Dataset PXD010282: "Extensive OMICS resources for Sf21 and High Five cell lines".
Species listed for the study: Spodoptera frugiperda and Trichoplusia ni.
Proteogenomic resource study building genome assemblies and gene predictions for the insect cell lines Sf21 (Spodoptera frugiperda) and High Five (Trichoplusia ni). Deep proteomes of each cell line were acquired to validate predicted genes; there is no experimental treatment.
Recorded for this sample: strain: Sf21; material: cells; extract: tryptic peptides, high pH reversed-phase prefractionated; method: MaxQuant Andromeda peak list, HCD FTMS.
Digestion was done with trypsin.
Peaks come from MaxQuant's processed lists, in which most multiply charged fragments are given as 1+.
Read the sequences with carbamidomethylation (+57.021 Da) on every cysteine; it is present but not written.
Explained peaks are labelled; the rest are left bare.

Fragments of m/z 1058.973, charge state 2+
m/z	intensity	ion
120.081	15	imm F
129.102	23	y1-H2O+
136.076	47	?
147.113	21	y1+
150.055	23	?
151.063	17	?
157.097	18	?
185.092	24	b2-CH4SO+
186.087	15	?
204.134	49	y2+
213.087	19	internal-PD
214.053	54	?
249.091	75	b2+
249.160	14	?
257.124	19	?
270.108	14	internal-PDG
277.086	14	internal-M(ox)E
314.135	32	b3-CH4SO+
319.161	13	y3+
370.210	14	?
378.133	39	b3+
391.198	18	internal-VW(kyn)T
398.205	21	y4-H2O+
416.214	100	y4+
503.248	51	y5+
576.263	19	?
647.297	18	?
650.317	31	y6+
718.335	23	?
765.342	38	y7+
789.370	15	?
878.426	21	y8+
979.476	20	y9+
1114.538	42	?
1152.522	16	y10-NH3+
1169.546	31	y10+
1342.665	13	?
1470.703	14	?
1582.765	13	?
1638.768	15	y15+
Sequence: TM(ox)ETGPTDVW(kyn)TLDFSPDGK (90%)
Formula: C91H137N21O35S; Calculated mass: 2115.9307 Da; Cleavages seen: 13 of 18; Neutral mass: 2115.931 Da